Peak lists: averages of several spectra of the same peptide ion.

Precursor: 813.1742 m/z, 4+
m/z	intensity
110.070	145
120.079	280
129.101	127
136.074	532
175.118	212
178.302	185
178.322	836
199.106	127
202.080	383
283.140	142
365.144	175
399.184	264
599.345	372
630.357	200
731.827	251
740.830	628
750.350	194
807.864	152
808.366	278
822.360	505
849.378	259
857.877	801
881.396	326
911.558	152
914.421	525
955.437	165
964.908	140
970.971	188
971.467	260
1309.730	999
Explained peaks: 110.070 = imm. H | 136.074 = imm. Y | 175.118 = y(1) | 199.106 = internal-PT | 202.080 = internal-SN | 365.144 = internal-SNY | 399.184 = internal-PTAE | 731.827 = b(13)-H2O²⁺ | 740.830 = b(13)²⁺ | 822.360 = b(14)²⁺ | 857.877 = b(15)²⁺ | 911.558 = y(8) | 914.421 = b(16)²⁺ | 970.971 = b(17)²⁺ | 971.467 = b(17)²⁺ 13C | 1309.730 = y(12)
Interpretation: HTRPLEEEADTSNYALIPTAEVPLTNLVR
Certainty: strong, 90%
Mods: none; Theoretical neutral mass: 3248.6677 Da; Intensity explained: 63%; Bonds covered: 7 of 28; From protein: Serine--tRNA ligase (serS, P0A8L1); Residues: 219-247; Taxon: Escherichia coli

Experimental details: Organism: Escherichia coli. Tandem mass spectra were obtained by HCD.